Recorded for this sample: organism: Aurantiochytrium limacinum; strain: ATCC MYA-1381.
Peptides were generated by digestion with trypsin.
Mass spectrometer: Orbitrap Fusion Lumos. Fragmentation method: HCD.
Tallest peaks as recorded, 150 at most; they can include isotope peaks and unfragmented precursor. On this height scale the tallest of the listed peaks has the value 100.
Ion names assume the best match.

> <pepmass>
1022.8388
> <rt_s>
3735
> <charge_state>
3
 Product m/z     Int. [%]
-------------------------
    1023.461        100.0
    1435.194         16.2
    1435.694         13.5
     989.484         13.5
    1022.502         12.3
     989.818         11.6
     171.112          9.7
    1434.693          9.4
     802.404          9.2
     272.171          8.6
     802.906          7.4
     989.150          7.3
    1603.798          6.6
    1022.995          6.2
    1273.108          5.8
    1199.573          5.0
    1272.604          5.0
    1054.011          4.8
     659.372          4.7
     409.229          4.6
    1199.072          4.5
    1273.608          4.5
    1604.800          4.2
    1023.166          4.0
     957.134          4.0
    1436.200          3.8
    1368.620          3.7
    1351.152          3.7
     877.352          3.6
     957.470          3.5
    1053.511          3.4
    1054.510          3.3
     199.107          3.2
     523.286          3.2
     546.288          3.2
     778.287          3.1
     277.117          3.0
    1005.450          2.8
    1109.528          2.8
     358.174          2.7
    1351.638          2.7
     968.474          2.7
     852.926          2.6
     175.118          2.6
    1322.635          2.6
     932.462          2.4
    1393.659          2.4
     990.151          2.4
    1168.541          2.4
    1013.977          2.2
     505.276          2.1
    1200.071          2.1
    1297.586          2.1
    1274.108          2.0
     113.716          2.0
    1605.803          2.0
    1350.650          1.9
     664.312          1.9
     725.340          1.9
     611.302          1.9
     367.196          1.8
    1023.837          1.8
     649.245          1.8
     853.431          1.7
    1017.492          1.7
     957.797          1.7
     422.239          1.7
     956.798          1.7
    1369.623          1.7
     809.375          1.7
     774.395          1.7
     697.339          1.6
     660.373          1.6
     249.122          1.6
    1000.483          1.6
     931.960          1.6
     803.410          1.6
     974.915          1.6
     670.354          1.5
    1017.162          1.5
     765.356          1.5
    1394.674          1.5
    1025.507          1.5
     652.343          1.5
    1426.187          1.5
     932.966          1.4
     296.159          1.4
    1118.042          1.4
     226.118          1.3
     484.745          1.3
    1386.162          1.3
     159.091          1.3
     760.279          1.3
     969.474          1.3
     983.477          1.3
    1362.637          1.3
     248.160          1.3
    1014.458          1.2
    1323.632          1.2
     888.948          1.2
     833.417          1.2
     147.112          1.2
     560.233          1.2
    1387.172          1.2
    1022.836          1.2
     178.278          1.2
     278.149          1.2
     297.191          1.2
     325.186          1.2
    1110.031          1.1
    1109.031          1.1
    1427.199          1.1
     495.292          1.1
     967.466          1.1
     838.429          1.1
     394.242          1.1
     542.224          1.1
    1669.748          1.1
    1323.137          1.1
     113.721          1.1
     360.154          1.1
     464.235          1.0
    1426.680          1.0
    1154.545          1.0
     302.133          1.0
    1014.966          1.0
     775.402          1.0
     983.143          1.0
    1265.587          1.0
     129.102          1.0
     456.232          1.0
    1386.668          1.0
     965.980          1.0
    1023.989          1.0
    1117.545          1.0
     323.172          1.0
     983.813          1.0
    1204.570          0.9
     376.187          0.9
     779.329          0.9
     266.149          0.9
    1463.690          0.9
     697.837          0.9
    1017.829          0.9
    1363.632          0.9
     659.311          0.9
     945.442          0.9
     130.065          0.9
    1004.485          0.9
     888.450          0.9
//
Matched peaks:
1435.194 y(27)^2+ iso1
1435.694 a(14)
989.484 y(28)^3+ iso1
989.818 y(28)^3+ iso2
171.112 a(2)
1434.693 y(27)^2+
802.404 y(15)^2+
272.171 y(2)
802.906 y(15)^2+ iso1
989.150 y(28)^3+
1603.798 y(15)
1273.108 y(23)^2+ iso1
1199.573 y(22)^2+ iso1
1272.604 y(23)^2+
1054.011 y(20)^2+ iso1
659.372 y(5)
409.229 y(3)
1199.072 y(22)^2+
1273.608 y(23)^2+ iso2
1604.800 y(15) iso1
1023.166 parent^3+ iso1
957.134 y(27)^3+ iso1
1351.152 y(25)^2+ iso1
957.470 y(27)^3+ iso2
1053.511 y(20)^2+
1054.510 y(20)^2+ iso2
199.107 b(2)
523.286 b(6)
546.288 y(4)
1109.528 y(21)-NH3^2+ iso1
968.474 y(8)
852.926 y(16)^2+
175.118 y(1)
1322.635 y(12)
932.462 y(18)^2+ iso1
1393.659 y(13)
990.151 y(28)^3+ iso3
505.276 b(6)-H2O
1200.071 y(22)^2+ iso2
1274.108 y(23)^2+ iso3
1605.803 y(15) iso2
1350.650 y(25)^2+
367.196 b(4)
853.431 y(16)^2+ iso1
957.797 y(27)^3+ iso3
422.239 internal PPAGV
956.798 y(27)^3+
774.395 y(6)
697.339 y(13)^2+
660.373 y(5) iso1
1000.483 b(10)-H2O
931.960 y(18)^2+
803.410 y(15)^2+ iso2
670.354 b(7)
1394.674 y(13) iso1
652.343 b(7)-H2O
1426.187 y(27)-NH3^2+
932.966 y(18)^2+ iso2
296.159 b(3)
1118.042 y(21)^2+ iso1
226.118 internal PAG
484.745 y(8)^2+
1386.162 y(26)^2+
159.091 immonium W
969.474 y(8) iso1
1362.637 b(13)
1323.632 y(12) iso1
888.948 y(17)^2+ iso1
833.417 b(8)
1387.172 y(26)^2+ iso2
1022.836 parent^3+
278.149 b(3)-H2O
325.186 internal PAGV
1110.031 y(21)-NH3^2+ iso2
1109.031 y(21)-NH3^2+
495.292 a(6)
1426.680 y(27)-NH3^2+ iso1
775.402 y(6) iso1
456.232 y(7)^2+
1386.668 y(26)^2+ iso1
1117.545 y(21)^2+
323.172 internal PPAG
1204.570 b(11)
266.149 internal PPA
1463.690 b(14)
697.837 y(13)^2+ iso1
1363.632 b(13) iso1
888.450 y(17)^2+
Proposed peptide: TPPAGVFYQGWSATPIAN[-17.0265]GSLGHDIHHPR (70%)
Observed mass: 3065.495 Da